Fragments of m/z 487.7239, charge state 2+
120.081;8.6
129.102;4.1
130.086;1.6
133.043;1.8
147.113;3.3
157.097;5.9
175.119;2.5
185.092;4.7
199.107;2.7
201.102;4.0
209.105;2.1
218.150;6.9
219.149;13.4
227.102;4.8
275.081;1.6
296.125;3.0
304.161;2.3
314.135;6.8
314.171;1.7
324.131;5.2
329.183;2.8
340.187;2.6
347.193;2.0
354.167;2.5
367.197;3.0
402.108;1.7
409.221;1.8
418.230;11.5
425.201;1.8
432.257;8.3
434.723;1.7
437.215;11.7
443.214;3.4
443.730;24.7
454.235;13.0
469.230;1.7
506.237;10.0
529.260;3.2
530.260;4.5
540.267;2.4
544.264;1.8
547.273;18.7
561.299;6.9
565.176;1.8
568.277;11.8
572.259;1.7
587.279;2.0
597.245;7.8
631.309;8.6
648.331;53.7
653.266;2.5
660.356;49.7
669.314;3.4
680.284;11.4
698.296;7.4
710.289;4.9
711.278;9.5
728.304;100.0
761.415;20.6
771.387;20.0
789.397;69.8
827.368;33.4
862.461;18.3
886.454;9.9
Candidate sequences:
  FVC(cam)NSGYK - 99%
PTMs: carbamidomethylation on C3
Chemical formula: C43H63N11O13S
Monoisotopic mass: 973.4328 Da
Precursor error: +0.5 ppm
Intensity explained: 31%
Backbone bonds with an ion: 6 of 7
Taxon: Homo sapiens
Neutral mass: 973.433 Da
Peak labels: y6 728.30, y7 827.37, a2 219.15, y4 454.24, y5 568.28, y6-NH3 711.28, imm. F 120.08, y6-H2O 710.29, y1-H2O 129.10, y1 147.11, y3 367.20, imm. C(cam) 133.04, y1-NH3 130.09

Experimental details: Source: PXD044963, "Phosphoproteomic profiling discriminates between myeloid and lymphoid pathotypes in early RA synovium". The sample derives from Homo sapiens. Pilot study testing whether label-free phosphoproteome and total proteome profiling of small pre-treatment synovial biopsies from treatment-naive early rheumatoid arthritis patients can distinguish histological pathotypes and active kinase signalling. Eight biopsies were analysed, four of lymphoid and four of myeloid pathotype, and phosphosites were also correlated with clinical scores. Conditions of this sample: material: synovial tissue biopsy; clinical group: rheumatoid arthritis, lymphoid pathotype; treatment: none (treatment-naive); extract: total proteome. The digesting enzyme was trypsin. Run on Q Exactive.